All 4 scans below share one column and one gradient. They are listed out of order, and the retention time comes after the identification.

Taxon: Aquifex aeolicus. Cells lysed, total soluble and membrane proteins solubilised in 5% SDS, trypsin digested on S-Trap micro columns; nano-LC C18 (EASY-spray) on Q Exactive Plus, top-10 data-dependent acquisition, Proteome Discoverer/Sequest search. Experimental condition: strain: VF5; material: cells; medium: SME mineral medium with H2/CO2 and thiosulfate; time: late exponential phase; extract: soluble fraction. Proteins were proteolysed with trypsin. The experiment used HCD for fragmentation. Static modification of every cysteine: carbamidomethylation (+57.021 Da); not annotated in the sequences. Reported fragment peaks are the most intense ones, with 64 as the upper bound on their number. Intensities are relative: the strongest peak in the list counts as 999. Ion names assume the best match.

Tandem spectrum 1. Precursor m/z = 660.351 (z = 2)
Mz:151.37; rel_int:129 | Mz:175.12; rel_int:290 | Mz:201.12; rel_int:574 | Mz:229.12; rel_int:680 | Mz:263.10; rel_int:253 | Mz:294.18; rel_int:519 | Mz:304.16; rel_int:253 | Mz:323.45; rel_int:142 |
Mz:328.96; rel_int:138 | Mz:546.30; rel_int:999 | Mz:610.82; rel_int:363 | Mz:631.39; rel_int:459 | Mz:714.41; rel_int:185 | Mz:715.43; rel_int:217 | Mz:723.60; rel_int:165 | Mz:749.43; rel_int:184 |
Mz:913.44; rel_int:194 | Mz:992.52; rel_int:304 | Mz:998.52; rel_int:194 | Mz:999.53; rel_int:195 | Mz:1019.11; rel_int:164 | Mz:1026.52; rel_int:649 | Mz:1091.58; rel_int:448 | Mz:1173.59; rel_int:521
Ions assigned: 294.18 [y2] | 749.43 [y6] | 992.52 [y8] | 1091.58 [y9] | 546.30 [y9^2] | 610.82 [y10^2] | 229.12 [b2] | 913.44 [b8] | 1026.52 [b9] | 1173.59 [b10] | 201.12 [a2]
Rank 1: VEVQDREGLFK [very strong]
Elution time: 61.0 minutes

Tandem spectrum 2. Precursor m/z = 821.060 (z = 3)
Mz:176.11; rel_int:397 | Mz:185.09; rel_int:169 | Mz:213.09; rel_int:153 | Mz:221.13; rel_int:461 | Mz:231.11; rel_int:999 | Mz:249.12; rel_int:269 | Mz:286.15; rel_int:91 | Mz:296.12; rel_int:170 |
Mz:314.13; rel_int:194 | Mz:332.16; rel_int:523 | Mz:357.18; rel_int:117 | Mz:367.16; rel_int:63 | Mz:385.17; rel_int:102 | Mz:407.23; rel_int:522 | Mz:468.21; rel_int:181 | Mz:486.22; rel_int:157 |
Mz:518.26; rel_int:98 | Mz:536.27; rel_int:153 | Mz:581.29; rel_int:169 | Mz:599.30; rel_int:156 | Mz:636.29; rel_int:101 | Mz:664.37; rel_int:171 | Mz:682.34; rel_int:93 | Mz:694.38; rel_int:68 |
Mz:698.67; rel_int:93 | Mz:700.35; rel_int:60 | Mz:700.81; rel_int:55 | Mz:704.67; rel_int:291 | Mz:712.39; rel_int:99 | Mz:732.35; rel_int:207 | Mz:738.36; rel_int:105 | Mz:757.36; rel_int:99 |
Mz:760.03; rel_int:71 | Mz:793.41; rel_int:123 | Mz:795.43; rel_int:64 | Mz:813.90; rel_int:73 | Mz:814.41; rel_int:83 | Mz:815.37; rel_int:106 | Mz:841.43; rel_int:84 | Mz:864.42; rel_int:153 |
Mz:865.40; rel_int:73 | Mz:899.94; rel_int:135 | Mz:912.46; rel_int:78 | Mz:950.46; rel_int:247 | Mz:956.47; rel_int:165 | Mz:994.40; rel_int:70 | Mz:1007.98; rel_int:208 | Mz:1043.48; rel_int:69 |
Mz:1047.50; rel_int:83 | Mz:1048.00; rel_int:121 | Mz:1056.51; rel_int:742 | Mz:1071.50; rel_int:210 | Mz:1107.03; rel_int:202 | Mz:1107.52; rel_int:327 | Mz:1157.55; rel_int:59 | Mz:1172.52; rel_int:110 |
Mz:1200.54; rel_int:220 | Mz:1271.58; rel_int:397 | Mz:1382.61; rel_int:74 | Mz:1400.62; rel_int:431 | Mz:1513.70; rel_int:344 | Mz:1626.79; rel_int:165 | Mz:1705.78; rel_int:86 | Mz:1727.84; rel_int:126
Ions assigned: 407.23 [y3] | 536.27 [y4] | 664.37 [y5] | 793.41 [y6] | 956.47 [y7] | 1071.50 [y8] | 1200.54 [y9] | 1271.58 [y10] | 636.29 [y10^2] | 1400.62 [y11] | 700.81 [y11^2] | 1513.70 [y12] | 757.36 [y12^2] | 1626.79 [y13] | 813.90 [y13^2] | 1727.84 [y14] | 864.42 [y14^2] | 899.94 [y15^2] | 950.46 [y16^2] | 1007.98 [y17^2] | 1056.51 [y18^2] | 704.67 [y18^3] | 1107.03 [y19^2] | 738.36 [y19^3] | 1157.55 [y20^2] | 249.12 [b2] | 518.26 [y4-18] | 1382.61 [y11-18] | 1047.50 [y18-18^2] | 231.11 [b2-18] | 332.16 [b3-18] | 221.13 [a2] | 185.09 [internal-PD-28] | 213.09 [internal-PD] | 296.12 [internal-TPD-18] | 314.13 [internal-TPD] | 385.17 [internal-PDTA] | 486.22 [internal-PDTAT] | 814.41 [y13^2 13C] | 1048.00 [y18-18^2 13C] | 1107.52 [y19^2 13C]
Rank 1: FTTPDTATLLEAEDYEKEPYK [very strong]
Apparently also in the isolation window: INEIEEVFYENSR, charge 2, m/z 821.39; its peaks: 357.18 [b3] | 599.30 [b5] | 815.37 [y6] | 1043.48 [y8] | 1172.52 [y9]
Elution time: 124.6 minutes

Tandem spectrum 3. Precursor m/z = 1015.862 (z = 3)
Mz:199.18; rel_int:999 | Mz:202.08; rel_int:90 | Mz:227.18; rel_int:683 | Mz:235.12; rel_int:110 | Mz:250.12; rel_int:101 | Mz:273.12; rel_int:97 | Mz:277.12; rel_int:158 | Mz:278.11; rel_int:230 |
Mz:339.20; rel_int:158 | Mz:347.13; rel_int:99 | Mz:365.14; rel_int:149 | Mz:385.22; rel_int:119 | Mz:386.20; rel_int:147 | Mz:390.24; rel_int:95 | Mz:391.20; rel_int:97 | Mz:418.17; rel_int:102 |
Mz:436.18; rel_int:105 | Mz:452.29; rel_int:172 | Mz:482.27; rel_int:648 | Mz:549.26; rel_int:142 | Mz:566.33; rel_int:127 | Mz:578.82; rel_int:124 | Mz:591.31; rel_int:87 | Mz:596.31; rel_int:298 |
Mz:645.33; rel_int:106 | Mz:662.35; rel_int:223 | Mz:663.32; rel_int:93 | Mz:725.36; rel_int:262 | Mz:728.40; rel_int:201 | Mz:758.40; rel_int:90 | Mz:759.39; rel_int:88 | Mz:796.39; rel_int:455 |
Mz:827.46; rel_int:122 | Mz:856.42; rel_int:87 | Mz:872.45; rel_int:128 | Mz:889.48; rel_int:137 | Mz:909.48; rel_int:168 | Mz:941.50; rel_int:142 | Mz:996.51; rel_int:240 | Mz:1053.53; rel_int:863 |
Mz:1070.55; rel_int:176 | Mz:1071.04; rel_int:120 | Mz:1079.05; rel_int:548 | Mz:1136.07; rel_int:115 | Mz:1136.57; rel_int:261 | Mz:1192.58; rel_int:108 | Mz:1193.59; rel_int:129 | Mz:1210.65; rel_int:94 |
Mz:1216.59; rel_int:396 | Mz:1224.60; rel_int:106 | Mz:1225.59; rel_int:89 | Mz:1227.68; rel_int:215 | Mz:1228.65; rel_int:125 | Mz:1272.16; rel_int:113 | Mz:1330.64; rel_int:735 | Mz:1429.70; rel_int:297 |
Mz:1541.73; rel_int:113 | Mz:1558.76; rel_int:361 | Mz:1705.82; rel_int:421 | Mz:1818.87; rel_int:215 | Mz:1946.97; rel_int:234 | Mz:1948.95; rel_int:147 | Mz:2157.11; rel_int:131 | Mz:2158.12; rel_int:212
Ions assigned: 385.22 [y3] | 482.27 [y4] | 596.31 [y5] | 725.36 [y6] | 796.39 [y7] | 909.48 [y8] | 996.51 [y9] | 1053.53 [y10] | 1216.59 [y11] | 1330.64 [y12] | 1429.70 [y13] | 1558.76 [y14] | 1705.82 [y15] | 1946.97 [y18] | 2157.11 [y20] | 1079.05 [y20^2] | 1136.07 [y21^2] | 227.18 [b2] | 390.24 [b3] | 591.31 [b5] | 662.35 [b6] | 889.48 [b8] | 1227.68 [b12] | 1541.73 [y14-17] | 1070.55 [y20-17^2] | 645.33 [b6-17] | 758.40 [b7-17] | 872.45 [b8-17] | 1210.65 [b12-17] | 199.18 [a2] | 202.08 [internal-NS] | 235.12 [internal-PH] | 250.12 [internal-YN-28] | 273.12 [internal-NSA] | 277.12 [internal-FE] | 278.11 [internal-YN] | 339.20 [internal-PLGA] | 347.13 [internal-YNS-18] | 365.14 [internal-YNS] | 386.20 [internal-NSAL] | 391.20 [internal-IYN] | 436.18 [internal-YNSA] | 452.29 [internal-PLGAL] | 1136.57 [y21^2 13C] | 2158.12 [y20 13C]
Rank 1: IIYNSALNPLGALFEVNYGSLAENPHTK [very strong]
Elution time: 140.2 minutes

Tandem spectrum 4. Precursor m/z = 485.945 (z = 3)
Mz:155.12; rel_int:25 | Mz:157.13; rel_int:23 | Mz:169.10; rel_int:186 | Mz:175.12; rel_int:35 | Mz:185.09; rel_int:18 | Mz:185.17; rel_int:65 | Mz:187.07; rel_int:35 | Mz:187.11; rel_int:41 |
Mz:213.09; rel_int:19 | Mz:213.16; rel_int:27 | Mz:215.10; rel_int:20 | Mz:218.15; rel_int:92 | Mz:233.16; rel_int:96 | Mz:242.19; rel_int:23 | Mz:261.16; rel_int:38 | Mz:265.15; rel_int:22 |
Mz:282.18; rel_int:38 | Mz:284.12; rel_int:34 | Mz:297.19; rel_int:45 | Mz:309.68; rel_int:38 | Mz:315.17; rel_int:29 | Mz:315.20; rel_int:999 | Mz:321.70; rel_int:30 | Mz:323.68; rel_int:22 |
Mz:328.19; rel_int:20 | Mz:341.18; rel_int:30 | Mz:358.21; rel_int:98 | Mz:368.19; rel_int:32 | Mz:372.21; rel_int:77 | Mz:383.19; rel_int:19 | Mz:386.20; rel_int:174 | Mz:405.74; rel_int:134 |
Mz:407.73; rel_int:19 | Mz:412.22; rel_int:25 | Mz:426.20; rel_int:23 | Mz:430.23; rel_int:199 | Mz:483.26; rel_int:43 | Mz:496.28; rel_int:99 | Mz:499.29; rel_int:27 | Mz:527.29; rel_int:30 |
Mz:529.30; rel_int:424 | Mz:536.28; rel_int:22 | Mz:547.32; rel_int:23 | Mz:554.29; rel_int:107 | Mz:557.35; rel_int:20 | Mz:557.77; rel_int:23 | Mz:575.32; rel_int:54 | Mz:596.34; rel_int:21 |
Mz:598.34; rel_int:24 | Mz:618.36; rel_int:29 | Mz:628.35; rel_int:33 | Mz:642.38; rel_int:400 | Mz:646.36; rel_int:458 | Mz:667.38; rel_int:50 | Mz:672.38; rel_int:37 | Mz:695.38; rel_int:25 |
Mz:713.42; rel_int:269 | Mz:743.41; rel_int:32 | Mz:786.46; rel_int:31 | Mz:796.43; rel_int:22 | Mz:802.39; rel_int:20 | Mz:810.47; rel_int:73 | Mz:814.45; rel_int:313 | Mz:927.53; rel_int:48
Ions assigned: 218.15 [y2] | 315.20 [y3] | 430.23 [y4] | 529.30 [y5] | 265.15 [y5^2] | 642.38 [y6] | 321.70 [y6^2] | 713.42 [y7] | 810.47 [y8] | 405.74 [y8^2] | 598.34 [y12^2] | 261.16 [b2] | 575.32 [b5] | 646.36 [b6] | 323.68 [b6^2] | 743.41 [b7] | 372.21 [b7^2] | 814.45 [b8] | 407.73 [b8^2] | 927.53 [b9] | 297.19 [y3-18] | 412.22 [y4-18] | 628.35 [b6-18] | 315.17 [b6-17^2] | 796.43 [b8-18] | 233.16 [a2] | 547.32 [a5] | 618.36 [a6] | 169.10 [internal-AP] | 185.09 [internal-DP-28] | 185.17 [internal-IV-28] | 187.07 [internal-GE] | 187.11 [internal-VD-28] | 213.09 [internal-DP] | 213.16 [internal-IV] | 215.10 [internal-VD] | 242.19 [internal-LK] | 282.18 [internal-PAI] | 284.12 [internal-DPA] | 328.19 [internal-IVD] | 383.19 [internal-VDPA] | 386.20 [internal-KGEA] | 496.28 [internal-PAIVD]
Rank 1: FLKGEAPAIVDPAK [very strong]
Elution time: 75.8 minutes